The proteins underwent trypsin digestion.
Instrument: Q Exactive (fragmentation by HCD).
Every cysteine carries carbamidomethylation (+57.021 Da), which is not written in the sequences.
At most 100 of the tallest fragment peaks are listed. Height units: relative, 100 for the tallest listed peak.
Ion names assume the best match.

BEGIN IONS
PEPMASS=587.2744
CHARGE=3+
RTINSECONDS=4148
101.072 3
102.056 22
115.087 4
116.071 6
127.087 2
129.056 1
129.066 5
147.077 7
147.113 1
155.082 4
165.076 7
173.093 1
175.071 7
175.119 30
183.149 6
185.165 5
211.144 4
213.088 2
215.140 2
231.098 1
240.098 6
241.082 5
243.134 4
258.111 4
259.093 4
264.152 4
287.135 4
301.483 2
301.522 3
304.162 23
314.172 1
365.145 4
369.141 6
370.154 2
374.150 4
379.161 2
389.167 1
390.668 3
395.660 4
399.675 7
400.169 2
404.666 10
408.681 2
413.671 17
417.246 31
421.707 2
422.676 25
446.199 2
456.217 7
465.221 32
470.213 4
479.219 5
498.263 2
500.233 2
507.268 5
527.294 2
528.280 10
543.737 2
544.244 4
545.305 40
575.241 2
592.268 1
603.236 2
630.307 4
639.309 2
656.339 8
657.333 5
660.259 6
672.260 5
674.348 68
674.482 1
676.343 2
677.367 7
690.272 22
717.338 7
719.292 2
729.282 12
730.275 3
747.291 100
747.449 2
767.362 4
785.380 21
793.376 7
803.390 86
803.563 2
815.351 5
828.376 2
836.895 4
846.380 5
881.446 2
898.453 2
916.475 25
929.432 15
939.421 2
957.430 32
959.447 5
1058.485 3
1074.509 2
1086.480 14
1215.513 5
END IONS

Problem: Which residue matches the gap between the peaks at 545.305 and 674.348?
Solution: Gap 129.043: glutamate (E), residue mass 129.043.

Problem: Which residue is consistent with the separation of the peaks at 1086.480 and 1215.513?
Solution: The spacing of 129.033 matches glutamate (E), whose residue mass is 129.043.

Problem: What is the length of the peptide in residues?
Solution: Length: 15 residues.

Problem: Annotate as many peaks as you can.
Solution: y1 175.119; y2 304.162; y3 417.246; y4 545.305; y5 674.348; y6 803.390; y7 916.475; y8 2+ 507.268; y13 2+ 793.376; y14 2+ 836.895; b2 175.071; b4 446.199; b5 575.241; b6 690.272; b7 747.291; b7 2+ 374.150; b8 2+ 422.676; b9 957.430; b9 2+ 479.219; b10 1086.480; b10 2+ 543.737; b11 1215.513; y2-NH3 287.135; y4-H2O 527.294; y4-NH3 528.280; y4-H2O 2+ 264.152; y5-H2O 656.339; y6-H2O 785.380; y8-H2O 2+ 498.263; y14-NH3 2+ 828.376; b6-H2O 672.260; b7-H2O 729.282; b7-H2O 2+ 365.145; b8-H2O 2+ 413.671; b9-H2O 939.421; b9-H2O 2+ 470.213; a2 147.077; a7 719.292; a9 929.432; int. GP-CO 127.087; int. GP 155.082; int. PL-CO 183.149; int. PL 211.144; int. LE-CO 215.140; int. EE-CO 231.098; int. EQ-H2O 240.098; int. EE-H2O 241.082; int. LE 243.134; int. EQ 258.111; int. EE 259.093; int. LEEQ 500.233; immonium Q 101.072; immonium E 102.056

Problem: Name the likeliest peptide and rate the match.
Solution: SSDREDGPLEEQIER (almost certain, 99%)

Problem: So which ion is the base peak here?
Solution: Ion: b7. m/z: 747.291. Corresponds to the first 7 residues (SSDREDG), charge 1+.

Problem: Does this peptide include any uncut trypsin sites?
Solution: 1 skipped, after R4.